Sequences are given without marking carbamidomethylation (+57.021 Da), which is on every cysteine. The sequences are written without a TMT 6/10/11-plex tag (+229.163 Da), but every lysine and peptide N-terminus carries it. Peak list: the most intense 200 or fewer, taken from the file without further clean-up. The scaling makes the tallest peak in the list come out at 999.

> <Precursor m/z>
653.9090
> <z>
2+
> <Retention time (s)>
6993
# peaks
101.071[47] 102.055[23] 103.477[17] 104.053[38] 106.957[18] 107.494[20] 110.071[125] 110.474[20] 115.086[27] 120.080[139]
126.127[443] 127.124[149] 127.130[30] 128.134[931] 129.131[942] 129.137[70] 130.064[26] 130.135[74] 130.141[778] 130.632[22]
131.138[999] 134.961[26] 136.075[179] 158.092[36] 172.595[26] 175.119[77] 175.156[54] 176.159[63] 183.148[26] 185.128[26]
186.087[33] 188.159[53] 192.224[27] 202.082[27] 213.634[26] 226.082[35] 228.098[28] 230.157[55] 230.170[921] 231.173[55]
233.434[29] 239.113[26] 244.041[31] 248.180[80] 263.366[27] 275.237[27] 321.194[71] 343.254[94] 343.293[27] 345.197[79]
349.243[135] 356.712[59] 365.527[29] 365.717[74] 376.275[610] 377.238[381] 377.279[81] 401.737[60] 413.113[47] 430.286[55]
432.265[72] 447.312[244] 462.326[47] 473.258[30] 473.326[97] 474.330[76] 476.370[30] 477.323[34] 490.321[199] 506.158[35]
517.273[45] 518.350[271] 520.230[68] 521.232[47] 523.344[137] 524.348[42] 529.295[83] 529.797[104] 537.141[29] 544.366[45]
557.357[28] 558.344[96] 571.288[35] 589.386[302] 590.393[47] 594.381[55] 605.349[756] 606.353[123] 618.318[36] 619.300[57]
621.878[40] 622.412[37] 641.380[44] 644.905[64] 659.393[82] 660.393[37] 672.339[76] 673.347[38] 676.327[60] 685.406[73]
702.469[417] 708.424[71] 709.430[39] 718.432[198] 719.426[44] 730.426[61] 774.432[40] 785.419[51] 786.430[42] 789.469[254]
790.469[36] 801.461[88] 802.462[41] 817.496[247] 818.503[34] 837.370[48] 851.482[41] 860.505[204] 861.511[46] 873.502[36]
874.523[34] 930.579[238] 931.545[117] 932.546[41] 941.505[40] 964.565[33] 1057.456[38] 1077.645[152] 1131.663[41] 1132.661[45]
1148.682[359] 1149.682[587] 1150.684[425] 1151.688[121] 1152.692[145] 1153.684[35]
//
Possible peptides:
- FIDIAAAK | 99%
Chemical formula: C56[13C]8H105N11[15N]2O15
Theoretical neutral mass: 1305.8062 Da
Precursor mass error: -2.1 ppm
Bond coverage: 7 of 7
Organism: Felis catus
Neutral mass: 1305.803 Da
Order not shown by the fragments: none
Identified fragments:
131.138 → reporter ion
129.131 → reporter ion
128.134 → reporter ion
230.170 → tag ion
130.141 → reporter ion
605.349 → b3
376.275 → y1
126.127 → reporter ion
702.469 → y5
377.238 → b1
589.386 → y4
518.350 → y3
789.469 → b5
817.496 → y6
447.312 → y2
930.579 → y7
860.505 → b6
490.321 → b2
718.432 → b4
127.124 → reporter ion
120.080 → immonium F
349.243 → a1
606.353 → b3 isotope
931.545 → b7
377.279 → y1 isotope
130.135 → reporter ion
129.137 → reporter ion
644.905 → precursor-H2O 2+
231.173 → tag ion isotope
430.286 → y2-NH3
462.326 → a2
590.393 → y4 isotope
861.511 → b6 isotope
932.546 → b7 isotope
790.469 → b5 isotope
818.503 → y6 isotope
127.130 → reporter ion
185.128 → int(IA)

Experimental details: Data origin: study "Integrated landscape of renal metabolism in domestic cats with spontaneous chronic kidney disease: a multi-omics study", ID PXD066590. Organism of origin: Felis catus. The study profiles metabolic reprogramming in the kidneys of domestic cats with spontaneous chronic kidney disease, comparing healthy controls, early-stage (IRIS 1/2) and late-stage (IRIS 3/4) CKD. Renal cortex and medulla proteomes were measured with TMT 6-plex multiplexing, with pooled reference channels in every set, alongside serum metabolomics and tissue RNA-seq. Sample details: material: kidney cortex. The proteins were cleaved with trypsin. The experiment used Orbitrap Fusion Lumos as its mass spectrometer.